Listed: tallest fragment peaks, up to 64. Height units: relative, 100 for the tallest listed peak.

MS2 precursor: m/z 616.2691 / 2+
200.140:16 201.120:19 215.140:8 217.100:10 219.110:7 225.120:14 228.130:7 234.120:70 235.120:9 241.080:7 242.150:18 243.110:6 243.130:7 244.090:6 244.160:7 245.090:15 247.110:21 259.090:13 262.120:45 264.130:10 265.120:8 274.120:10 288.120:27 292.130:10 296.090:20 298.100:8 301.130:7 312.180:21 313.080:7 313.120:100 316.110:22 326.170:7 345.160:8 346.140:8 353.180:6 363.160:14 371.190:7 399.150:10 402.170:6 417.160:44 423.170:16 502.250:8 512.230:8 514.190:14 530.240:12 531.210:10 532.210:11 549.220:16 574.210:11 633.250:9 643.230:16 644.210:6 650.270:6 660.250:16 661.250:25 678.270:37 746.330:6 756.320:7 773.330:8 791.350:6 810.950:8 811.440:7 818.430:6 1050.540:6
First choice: NFTGEEIQYM
Estimated probability: 0.99
Other contenders: n/a
Formula: C54H78N12O19S | Theoretical neutral mass: 1230.5227 Da | Mass error: +0.8 ppm | Matched intensity: 60% | Organism: Rattus norvegicus | Specificity: one end was not made by the enzyme
Fragment matches:
225.120  EI-H2O internal
234.120  a2+
241.080  EE-H2O internal
242.150  IQ internal
243.130  EI internal
245.090  b2-NH3+
259.090  EE internal
262.120  b2+
298.100  GEE-H2O internal
313.120  y2+
316.110  GEE internal
345.160  b3-H2O+
346.140  b3-NH3+
353.180  EIQ-H2O internal
363.160  b3+
371.190  EIQ internal
402.170  b4-H2O+
417.160  TGEE internal
423.170  y3-H2O+
531.210  b5-H2O+
532.210  b5-NH3+
549.220  b5+
650.270  a6+
660.250  b6-H2O+
661.250  b6-NH3+
678.270  b6+
773.330  b7-H2O+
791.350  b7+

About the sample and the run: The sample under study is from Rattus norvegicus. Primary rat hepatocyte proteins digested and analysed by LC-MS/MS on a Q Exactive HF-X to identify 3-OH-NBP-modified Cys, Lys and Ser sites. Proteins were subjected to digestion with trypsin. The spectra were recorded on Q Exactive HF-X.